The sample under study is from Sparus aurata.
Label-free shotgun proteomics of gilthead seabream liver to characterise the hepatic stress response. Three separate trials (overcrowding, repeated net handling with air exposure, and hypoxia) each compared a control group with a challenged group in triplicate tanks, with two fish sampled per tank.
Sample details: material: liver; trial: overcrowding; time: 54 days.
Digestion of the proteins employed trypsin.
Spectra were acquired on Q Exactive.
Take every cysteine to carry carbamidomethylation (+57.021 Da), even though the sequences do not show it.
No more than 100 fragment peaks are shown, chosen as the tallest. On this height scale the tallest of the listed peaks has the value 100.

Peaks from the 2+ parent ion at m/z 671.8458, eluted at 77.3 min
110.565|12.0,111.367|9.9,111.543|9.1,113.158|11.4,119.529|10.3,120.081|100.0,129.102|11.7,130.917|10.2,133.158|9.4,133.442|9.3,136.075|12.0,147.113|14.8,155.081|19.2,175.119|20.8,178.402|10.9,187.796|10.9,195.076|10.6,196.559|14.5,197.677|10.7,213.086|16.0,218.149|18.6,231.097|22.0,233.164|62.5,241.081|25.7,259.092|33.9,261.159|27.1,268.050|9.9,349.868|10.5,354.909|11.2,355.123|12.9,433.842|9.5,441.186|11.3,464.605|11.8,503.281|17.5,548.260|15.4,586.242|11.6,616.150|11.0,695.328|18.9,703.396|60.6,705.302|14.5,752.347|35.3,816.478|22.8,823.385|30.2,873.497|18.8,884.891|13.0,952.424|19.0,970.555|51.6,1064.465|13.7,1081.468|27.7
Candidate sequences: {"EENPGISIGDIAK": "99%"}
Modifications: none; Formula: C57H95N15O22; Calculated monoisotopic mass: 1341.6776 Da; Precursor mass error: -0.4 ppm; Matched intensity: 35%; Cleavages seen: 8 of 12; Source protein: High mobility group protein B2 (HMGB2, A0A671UQI4); Residues: 115-127; Residues whose order the peaks leave open: S7-I8, G9-I11
Fragment assignments: 147.113 is y1; 218.149 is y2; 503.281 is y5; 703.396 is y7; 816.478 is y8; 873.497 is y9; 970.555 is y10; 259.092 is b2; 129.102 is y1-H2O; 241.081 is b2-H2O; 355.123 is b3-H2O; 823.385 is b8-NH3; 231.097 is a2